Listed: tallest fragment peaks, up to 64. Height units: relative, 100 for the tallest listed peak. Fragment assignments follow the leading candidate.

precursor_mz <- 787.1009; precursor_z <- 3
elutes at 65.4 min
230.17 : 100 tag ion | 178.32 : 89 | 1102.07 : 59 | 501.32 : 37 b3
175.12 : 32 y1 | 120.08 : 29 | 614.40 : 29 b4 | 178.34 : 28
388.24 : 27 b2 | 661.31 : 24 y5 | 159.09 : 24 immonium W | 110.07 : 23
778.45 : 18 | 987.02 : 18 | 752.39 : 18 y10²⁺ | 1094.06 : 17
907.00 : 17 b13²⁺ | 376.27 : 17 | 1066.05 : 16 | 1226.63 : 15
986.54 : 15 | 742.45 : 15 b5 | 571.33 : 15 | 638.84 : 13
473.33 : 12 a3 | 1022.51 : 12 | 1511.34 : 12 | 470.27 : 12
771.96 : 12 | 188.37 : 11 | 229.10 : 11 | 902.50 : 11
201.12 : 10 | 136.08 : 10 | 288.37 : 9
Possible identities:
* (+229.16)-SAIIQNVEK(+229.16)QEGGWWR (secure)
Molecular formula: C101[13C]8H169N27[15N]2O29
Monoisotopic mass: 2358.2850 Da
Precursor mass error: -1.8 ppm
Matched intensity: 41%
Backbone bonds with an ion: 8 of 15
Protein: 1-phosphatidylinositol 4,5-bisphosphate phosphodiesterase gamma-1 (PLCG1, P19174)
Location: 815-830
Organism: Homo sapiens
Observed mass: 2358.281 Da
Order not shown by the fragments: S1-A2, V7-E11

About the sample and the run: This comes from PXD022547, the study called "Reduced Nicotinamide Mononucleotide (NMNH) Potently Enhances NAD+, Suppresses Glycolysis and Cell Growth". Species: Homo sapiens. Sample conditions: material: cultured cells. Protease used: trypsin. Note that the data were acquired on Orbitrap Fusion Lumos with HCD fragmentation.